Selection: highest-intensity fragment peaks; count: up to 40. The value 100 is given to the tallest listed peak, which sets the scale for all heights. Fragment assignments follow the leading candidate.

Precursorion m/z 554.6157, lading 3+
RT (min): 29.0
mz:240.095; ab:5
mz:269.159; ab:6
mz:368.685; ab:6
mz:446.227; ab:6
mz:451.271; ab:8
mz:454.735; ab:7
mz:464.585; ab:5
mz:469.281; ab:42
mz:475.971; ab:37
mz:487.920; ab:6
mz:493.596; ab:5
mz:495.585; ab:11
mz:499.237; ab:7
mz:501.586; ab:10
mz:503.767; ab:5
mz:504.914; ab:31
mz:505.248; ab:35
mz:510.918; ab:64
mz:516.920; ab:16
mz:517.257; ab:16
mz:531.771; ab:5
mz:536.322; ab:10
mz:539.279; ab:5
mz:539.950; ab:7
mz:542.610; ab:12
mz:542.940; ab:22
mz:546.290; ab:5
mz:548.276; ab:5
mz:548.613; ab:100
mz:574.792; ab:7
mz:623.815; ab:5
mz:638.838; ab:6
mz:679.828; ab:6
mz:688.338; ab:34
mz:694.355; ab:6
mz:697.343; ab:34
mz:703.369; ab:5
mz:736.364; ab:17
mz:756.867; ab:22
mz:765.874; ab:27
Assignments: 240.095 [b2-H2O], 269.159 [y2], 368.685 [y7++], 454.735 [b7-H2O++], 531.771 [b9-H2O++], 548.613 [parent-H2O+++], 574.792 [y10++], 623.815 [b11-H2O++], 638.838 [y11++], 688.338 [b12-H2O++], 694.355 [y12-NH3++], 697.343 [b12++], 736.364 [y7], 756.867 [b13-H2O++], 765.874 [b13++]
Peptide call: EQQKRQQPGPSEHI
Assignment confidence: 0.90
Could also be: none
Modifications: none; Chemical formula: C69H112N24O24; Precursor error: -1.7 ppm; Cleavages seen: 5 of 13; Protein: Vasodilator-stimulated phosphoprotein (VASP, P50552); Protein positions: 139-152; Species: Homo sapiens; Order taken from the database: E1-Q3, R5-Q7, P8-E12

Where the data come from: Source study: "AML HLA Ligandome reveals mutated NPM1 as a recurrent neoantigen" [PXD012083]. Origin (species): Homo sapiens. Experimental condition: material: peripheral blood mononuclear cells; clinical group: acute myeloid leukemia; extract: HLA-bound peptides (immunoprecipitation). Note that the peptides were measured with no protease digestion. How were the ions fragmented? By CID.